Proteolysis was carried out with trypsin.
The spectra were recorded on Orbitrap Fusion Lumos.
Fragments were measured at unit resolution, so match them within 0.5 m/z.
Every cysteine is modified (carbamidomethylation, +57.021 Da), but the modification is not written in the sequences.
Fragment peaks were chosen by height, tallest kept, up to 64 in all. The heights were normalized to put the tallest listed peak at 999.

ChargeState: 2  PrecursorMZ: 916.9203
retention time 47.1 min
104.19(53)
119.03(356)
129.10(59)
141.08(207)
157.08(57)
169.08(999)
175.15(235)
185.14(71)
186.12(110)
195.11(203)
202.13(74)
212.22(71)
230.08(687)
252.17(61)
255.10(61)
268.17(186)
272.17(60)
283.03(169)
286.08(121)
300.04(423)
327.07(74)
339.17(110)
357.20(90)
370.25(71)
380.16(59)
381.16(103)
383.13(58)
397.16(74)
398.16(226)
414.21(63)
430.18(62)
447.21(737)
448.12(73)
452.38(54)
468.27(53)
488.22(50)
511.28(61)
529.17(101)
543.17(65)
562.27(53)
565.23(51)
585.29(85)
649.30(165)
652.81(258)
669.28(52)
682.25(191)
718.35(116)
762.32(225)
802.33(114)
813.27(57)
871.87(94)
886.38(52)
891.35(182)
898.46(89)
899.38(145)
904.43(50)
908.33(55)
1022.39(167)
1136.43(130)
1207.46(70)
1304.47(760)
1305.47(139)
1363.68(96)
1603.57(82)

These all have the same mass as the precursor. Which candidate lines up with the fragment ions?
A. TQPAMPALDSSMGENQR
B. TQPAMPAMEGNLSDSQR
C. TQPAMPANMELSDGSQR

TQPAMPANMELSDGSQR, candidate C.

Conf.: 99%
Identified fragments:
104.19	imm M
157.08	y1-H2O
175.15	y1
202.13	a2
230.08	b2
286.08	y2-NH3
327.07	b3
370.25	a4
380.16	b4-H2O
381.16	b4-NH3
398.16	b4
430.18	y4-NH3
447.21	y4
448.12	y4 13C
511.28	b5-H2O
529.17	b5
562.27	y5
649.30	y6
652.81	y12²⁺
669.28	a7
718.35	y13²⁺
762.32	y7
802.33	y15²⁺
891.35	y8
1022.39	y9
1136.43	y10
1207.46	y11
1304.47	y12
1305.47	y12 13C
1603.57	y15